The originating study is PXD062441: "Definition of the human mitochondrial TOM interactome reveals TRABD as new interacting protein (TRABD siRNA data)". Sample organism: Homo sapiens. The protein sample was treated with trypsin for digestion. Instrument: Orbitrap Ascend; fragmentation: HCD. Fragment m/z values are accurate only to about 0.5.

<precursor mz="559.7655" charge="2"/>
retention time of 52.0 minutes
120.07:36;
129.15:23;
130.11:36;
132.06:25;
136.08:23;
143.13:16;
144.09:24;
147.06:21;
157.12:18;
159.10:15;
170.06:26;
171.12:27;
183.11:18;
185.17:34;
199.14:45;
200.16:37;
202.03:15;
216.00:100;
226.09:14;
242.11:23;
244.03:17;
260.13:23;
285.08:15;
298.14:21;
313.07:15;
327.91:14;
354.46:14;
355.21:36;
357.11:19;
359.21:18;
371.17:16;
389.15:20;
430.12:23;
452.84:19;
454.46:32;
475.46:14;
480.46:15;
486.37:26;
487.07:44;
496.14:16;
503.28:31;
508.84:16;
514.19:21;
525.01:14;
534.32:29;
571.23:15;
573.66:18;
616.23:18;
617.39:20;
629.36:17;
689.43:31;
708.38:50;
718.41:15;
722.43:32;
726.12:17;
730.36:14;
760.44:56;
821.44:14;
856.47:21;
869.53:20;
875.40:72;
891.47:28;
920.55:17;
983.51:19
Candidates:
1) (cam)-WDAWNELK (90%)
Modifications: carbamidomethylation on the N-terminus
Theoretical neutral mass: 1117.5193 Da
Mass error: -2.5 ppm
Share of listed intensity explained: 34%
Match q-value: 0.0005
Species: Homo sapiens
Neutral mass: 1117.516 Da
Peak annotations:
120.07:36 = n/a;
129.15:23 = y1-H2O;
130.11:36 = y1-NH3;
132.06:25 = n/a;
136.08:23 = n/a;
143.13:16 = n/a;
144.09:24 = n/a;
147.06:21 = y1;
157.12:18 = n/a;
159.10:15 = imm. W;
170.06:26 = n/a;
171.12:27 = n/a;
183.11:18 = n/a;
185.17:34 = n/a;
199.14:45 = n/a;
200.16:37 = n/a;
202.03:15 = n/a;
216.00:100 = a1;
226.09:14 = n/a;
242.11:23 = y2-H2O;
244.03:17 = b1;
260.13:23 = y2;
285.08:15 = n/a;
298.14:21 = n/a;
313.07:15 = n/a;
327.91:14 = n/a;
354.46:14 = n/a;
355.21:36 = n/a;
357.11:19 = n/a;
359.21:18 = b2;
371.17:16 = n/a;
389.15:20 = y3;
430.12:23 = b3;
452.84:19 = n/a;
454.46:32 = n/a;
475.46:14 = n/a;
480.46:15 = n/a;
486.37:26 = n/a;
487.07:44 = n/a;
496.14:16 = n/a;
503.28:31 = y4;
508.84:16 = n/a;
514.19:21 = n/a;
525.01:14 = n/a;
534.32:29 = n/a;
571.23:15 = n/a;
573.66:18 = n/a;
616.23:18 = b4;
617.39:20 = n/a;
629.36:17 = n/a;
689.43:31 = y5;
708.38:50 = n/a;
718.41:15 = n/a;
722.43:32 = n/a;
726.12:17 = n/a;
730.36:14 = b5;
760.44:56 = y6;
821.44:14 = n/a;
856.47:21 = n/a;
869.53:20 = n/a;
875.40:72 = y7;
891.47:28 = n/a;
920.55:17 = n/a;
983.51:19 = n/a